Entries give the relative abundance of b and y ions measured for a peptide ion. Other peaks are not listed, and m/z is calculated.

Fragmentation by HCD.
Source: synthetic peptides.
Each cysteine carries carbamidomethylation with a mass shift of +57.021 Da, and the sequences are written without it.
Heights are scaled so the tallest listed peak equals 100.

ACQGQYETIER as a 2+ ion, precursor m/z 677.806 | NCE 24
175.119 10 y1
232.075 69 b2
304.162 17 y2
360.134 22 b3
417.246 17 y3
518.293 31 y4
545.214 11 b5
562.273 45 y9(2+)
642.288 28 y10(2+)
647.336 32 y5
810.399 47 y6
938.458 19 y7
995.479 100 y8
1123.538 85 y9

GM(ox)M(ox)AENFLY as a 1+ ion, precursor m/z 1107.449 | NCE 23
352.100 5 b3
423.137 10 b4
552.179 24 b5
556.277 2 y4
666.222 21 b6
685.319 4 y5
756.356 3 y6
813.291 76 b7
903.392 8 y7
926.375 100 b8

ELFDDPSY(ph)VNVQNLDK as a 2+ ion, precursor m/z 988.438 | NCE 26
147.113 5 y1
243.134 28 b2
262.140 6 y2
375.224 7 y3
489.267 20 y4
505.229 5 b4
617.325 33 y5
620.256 22 b5
678.813 100 y11(2+)
716.394 12 y6
736.327 26 y12(2+)
830.437 37 y7
867.375 30 y14(2+)
929.505 40 y8
1047.371 5 b8
1172.535 13 y9
1259.567 14 y10
1356.620 99 y11
1359.550 4 b11
1471.646 16 y12
1586.673 14 y13

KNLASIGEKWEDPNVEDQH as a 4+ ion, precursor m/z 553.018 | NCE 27
156.077 41 y1
284.135 6 y2
314.140 5 y5(2+)
399.162 27 y3
419.688 15 y7(2+)
427.266 6 b4
514.298 24 b5
528.205 37 y4
627.273 21 y5
627.382 9 b6
628.835 8 b11(2+)
686.349 100 b12(2+)
734.875 4 b13(2+)
741.316 5 y6
791.897 40 b14(2+)

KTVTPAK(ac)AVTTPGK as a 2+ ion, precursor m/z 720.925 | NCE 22
230.150 6 b2
301.187 83 y3
329.218 20 b3
402.235 7 y4
430.266 49 b4
503.282 13 y5
506.295 14 y10(2+)
602.351 6 y6
656.877 26 y13(2+)
673.388 5 y7
768.461 7 b7
938.567 15 b9
1011.583 100 y10
1039.615 7 b10
1112.631 38 y11
1140.662 55 b11
1211.699 22 y12
1312.747 38 y13

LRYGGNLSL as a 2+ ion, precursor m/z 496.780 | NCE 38
132.102 26 y1
219.134 25 y2
270.192 6 b2
331.174 2 b6(2+)
387.716 1 b7(2+)
490.277 2 b4
547.299 9 b5
661.342 100 b6
774.426 12 b7
861.458 5 b8

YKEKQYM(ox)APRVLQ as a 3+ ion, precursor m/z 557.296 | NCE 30
147.076 100 y1
260.160 9 y2
292.166 26 b2
306.695 7 y5(2+)
420.716 2 b6(2+)
421.208 12 b3
494.234 5 b7(2+)
497.263 9 y8(2+)
529.752 5 b8(2+)
549.303 19 b4
612.383 63 y5
625.340 9 y10(2+)
656.329 7 b10(2+)
677.362 5 b5
683.420 33 y6
689.861 40 y11(2+)
705.864 7 b11(2+)
753.909 19 y12(2+)
762.406 21 b12(2+)
830.455 12 y7
840.425 5 b6
993.519 7 y8
1121.577 5 y9

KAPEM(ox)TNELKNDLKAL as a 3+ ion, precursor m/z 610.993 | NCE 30
132.102 39 y1
200.139 61 b2
203.139 78 y2
331.234 43 y3
401.245 13 y7(2+)
426.235 9 b4
444.318 35 y4
457.787 26 y8(2+)
459.205 13 b8(2+)
636.816 9 b11(2+)
673.388 26 y6
694.330 52 b12(2+)
703.371 9 y12(2+)
750.872 83 b13(2+)
767.893 9 y13(2+)
788.361 4 b7
801.483 22 y7
814.919 35 b14(2+)
816.419 100 y14(2+)
851.938 30 y15(2+)
914.567 4 y8
917.403 22 b8
1030.487 22 b9

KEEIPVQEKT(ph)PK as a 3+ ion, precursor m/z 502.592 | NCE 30
147.113 18 y1
244.166 66 y2
258.145 10 b2
299.166 15 b5(2+)
387.187 7 b3
405.691 3 y6(2+)
425.180 5 y3
500.271 100 b4
503.752 31 y8(2+)
541.298 2 b9(2+)
553.275 11 y4
560.294 6 y9(2+)
597.324 22 b5
624.815 3 y10(2+)
631.805 5 b10(2+)
680.331 3 b11(2+)
682.317 23 y5
689.337 9 y11(2+)
696.393 29 b6
810.376 13 y6
824.451 5 b7
909.444 6 y7
953.494 7 b8
1006.497 15 y8